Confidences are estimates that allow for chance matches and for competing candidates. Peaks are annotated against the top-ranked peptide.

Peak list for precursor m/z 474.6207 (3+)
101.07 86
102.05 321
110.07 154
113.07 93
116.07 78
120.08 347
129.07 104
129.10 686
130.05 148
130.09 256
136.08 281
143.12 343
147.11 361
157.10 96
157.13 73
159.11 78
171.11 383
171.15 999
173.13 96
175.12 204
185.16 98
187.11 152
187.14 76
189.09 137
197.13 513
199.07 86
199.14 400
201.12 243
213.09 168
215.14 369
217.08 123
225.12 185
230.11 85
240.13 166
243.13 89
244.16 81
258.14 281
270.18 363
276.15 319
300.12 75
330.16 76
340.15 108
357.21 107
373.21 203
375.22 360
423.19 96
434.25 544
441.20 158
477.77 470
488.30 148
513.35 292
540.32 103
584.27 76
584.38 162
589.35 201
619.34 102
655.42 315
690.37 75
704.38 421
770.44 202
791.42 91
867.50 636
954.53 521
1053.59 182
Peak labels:
175.12,y(1) +R
513.35,y(4) +PIK
584.38,y(5) +A
655.42,y(6) +A
770.44,y(7) +D
867.50,y(8) +P
434.25,y(8)++
954.53,y(9) +S
477.77,y(9)++
1053.59,y(10) +V
199.14,b(2) +VV
270.18,b(3) +A
171.15,a(2)
240.13,internal AAP
300.12,internal SPD
357.21,internal AVVS
Match: VVAVVSPDAAPIKR [99%]
Theoretical neutral mass: 1420.8402 Da
Error: +0.1 ppm
Backbone bonds with an ion: 10 of 13
Protein: Putative regulatory protein GXM18_04135 (GXM18_04135, A0ABX6J3T6)
Protein positions: 18-31
Precursor neutral mass: 1420.840 Da
Order not shown by the fragments: P11-K13

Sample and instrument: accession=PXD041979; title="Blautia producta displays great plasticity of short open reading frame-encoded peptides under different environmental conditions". The sample under study is from Blautia producta ATCC 27340 = DSM 2950. Sample details: strain: DSM 2950; genome: CP039126; material: cells; time: exponential phase; medium: YCFA; extract: low-molecular-weight fraction, basic depletion (ACN/TEAB). The digesting enzyme was trypsin. The peptide ions were fragmented by HCD.